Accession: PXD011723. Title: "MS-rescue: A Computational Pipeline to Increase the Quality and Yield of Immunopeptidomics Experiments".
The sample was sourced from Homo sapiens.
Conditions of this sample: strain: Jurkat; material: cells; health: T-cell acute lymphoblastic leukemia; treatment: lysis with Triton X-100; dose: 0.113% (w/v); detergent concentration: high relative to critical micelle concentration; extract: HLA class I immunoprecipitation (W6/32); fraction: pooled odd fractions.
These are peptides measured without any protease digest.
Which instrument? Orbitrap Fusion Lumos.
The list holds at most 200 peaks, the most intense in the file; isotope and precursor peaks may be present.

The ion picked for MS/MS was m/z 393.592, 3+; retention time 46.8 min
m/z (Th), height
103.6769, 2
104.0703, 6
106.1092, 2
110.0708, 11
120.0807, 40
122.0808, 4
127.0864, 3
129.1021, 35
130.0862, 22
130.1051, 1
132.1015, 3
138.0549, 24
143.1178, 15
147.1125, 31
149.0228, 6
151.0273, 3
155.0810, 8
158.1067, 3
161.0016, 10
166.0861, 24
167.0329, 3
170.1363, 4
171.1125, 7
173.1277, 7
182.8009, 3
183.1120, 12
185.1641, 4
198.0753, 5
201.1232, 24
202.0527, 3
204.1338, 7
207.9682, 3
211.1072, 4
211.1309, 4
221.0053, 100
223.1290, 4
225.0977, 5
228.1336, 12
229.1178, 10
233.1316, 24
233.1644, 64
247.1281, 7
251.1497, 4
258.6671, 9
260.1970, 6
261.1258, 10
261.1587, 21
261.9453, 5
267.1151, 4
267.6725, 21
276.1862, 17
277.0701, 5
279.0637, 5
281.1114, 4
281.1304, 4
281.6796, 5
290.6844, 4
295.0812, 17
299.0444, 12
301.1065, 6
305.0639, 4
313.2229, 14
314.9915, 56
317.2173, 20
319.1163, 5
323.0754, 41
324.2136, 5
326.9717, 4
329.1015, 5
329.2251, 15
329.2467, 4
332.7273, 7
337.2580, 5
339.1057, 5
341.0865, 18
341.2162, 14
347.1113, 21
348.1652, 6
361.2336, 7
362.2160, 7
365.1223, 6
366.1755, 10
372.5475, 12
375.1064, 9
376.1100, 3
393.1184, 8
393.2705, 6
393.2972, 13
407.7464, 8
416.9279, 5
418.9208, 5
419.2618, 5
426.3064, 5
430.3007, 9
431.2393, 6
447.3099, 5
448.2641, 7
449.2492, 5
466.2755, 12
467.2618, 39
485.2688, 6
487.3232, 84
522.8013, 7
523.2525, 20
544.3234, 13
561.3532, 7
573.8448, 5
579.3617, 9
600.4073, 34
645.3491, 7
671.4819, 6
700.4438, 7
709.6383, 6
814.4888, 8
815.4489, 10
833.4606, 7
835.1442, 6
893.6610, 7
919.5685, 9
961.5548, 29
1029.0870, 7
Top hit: KLHSLIGLGIK
Confidence in the match: secure
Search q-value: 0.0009 | Protein match: Nucleolar protein 8 (NOL8, Q76FK4) | Precursor neutral mass: 1177.754 Da
Labelled peaks:
H immonium: 110.0708
y1-18: 129.1021
y1-17: 130.0862
y1-18 M+1: 130.1051
y1: 147.1125
internal-GLG: 228.1336
y2: 260.1970
y3: 317.2173
internal-IGLG: 341.2162
b3-18: 361.2336
b3-17: 362.2160
y4: 430.3007
b4-18: 448.2641
b4-17: 449.2492
b4: 466.2755
y5: 487.3232
b5-18: 561.3532
b5: 579.3617
y6: 600.4073
b9: 919.5685